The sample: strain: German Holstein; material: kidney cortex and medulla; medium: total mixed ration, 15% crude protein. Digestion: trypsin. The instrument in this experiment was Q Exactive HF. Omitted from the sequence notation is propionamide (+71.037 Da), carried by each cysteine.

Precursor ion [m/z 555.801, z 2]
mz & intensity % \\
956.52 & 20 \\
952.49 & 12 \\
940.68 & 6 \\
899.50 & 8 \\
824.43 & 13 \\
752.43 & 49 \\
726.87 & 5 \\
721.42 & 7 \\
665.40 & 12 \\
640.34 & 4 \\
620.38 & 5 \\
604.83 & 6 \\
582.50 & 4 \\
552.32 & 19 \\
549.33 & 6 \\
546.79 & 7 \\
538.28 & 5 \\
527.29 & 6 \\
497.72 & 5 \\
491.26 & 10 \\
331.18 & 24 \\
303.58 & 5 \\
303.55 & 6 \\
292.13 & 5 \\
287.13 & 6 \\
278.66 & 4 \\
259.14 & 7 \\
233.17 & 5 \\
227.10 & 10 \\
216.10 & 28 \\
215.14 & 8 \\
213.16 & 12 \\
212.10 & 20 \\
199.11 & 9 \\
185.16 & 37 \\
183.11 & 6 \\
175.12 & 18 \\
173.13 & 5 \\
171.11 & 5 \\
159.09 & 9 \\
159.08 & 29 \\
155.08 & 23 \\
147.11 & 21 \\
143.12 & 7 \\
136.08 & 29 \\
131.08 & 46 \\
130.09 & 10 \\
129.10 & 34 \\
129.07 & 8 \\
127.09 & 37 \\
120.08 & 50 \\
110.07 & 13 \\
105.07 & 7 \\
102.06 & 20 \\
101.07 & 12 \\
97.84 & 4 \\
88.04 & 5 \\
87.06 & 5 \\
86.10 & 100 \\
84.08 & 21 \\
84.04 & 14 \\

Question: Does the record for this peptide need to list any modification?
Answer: No modifications to list.

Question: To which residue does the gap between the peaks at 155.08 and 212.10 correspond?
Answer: The gap amounts to 57.02; the matching residue is glycine (G) at residue mass 57.02.

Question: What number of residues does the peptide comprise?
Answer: 10 residues in total.

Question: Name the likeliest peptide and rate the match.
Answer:
* GPGFSIYLTR [near certain]

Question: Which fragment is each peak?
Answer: 86.10 immonium L/I | 120.08 immonium F | 127.09 a2 | 136.08 immonium Y | 155.08 b2 | 175.12 y1 | 212.10 b3 | 215.14 int. LT | 259.14 y2-NH3 | 292.13 int. GFS | 527.29 y9^2 | 546.79 prec-H2O^2 | 552.32 y4 | 665.40 y5 | 752.43 y6 | 899.50 y7 | 956.52 y8

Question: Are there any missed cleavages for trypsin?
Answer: No, none.

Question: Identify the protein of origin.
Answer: 25/26-hydroxycholesterol 7alpha-hydroxylase (CYP7B1, E1BAX6), residues 338 to 347.